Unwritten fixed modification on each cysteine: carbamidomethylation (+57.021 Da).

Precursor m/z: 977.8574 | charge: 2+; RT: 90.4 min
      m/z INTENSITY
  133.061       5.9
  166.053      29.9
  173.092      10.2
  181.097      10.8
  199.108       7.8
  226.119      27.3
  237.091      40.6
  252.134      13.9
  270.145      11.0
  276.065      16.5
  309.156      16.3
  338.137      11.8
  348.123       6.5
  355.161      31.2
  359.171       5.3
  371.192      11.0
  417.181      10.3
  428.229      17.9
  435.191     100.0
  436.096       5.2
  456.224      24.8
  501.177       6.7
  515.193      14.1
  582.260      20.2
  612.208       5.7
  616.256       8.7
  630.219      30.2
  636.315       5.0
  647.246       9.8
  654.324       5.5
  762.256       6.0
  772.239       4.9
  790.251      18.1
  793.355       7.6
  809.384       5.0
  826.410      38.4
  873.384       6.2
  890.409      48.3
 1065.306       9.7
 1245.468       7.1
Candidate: DCPQECDCPPNFPTAM[+15.9949] (prob. 0.99)
Mods: oxidation on M16
Precursor error: +0.0 ppm
Intensity explained: 90%
Bond coverage: 11 of 15
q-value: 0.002
Protein's organism: Homo sapiens
Specificity: one end was not made by the enzyme
Order not shown by the fragments: D1-C2, P3-Q4, D7-C8, P10-N11
Peak assignments:
166.053: y1
237.091: y2
338.137: y3
435.191: y4
582.260: y5
793.355: y7
890.409: y8
276.065: b2
501.177: b4
630.219: b5
790.251: b6
1065.306: b8
173.092: y2-64
371.192: y4-64
417.181: y4-18
826.410: y8-64
873.384: y8-17
612.208: b5-18
772.239: b6-18
762.256: a6
181.097: int PT-18
199.108: int PT
226.119: int PQ
252.134: int PTA-18
270.145: int PTA
309.156: int PPN
355.161: int PQE
359.171: int PNF
436.096: int CDC
456.224: int PPNF
515.193: int CPQE
654.324: int PPNFPT

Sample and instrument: The sample was prepared from Homo sapiens. Conditions of this sample: material: intervertebral disc; extract: 4M guanidine hydrochloride extract, tryptic peptides; fraction: high pH reversed-phase fraction 2. The peptides come from proteins digested with trypsin. Instrument used: Orbitrap Fusion Lumos. Fragmentation used: HCD.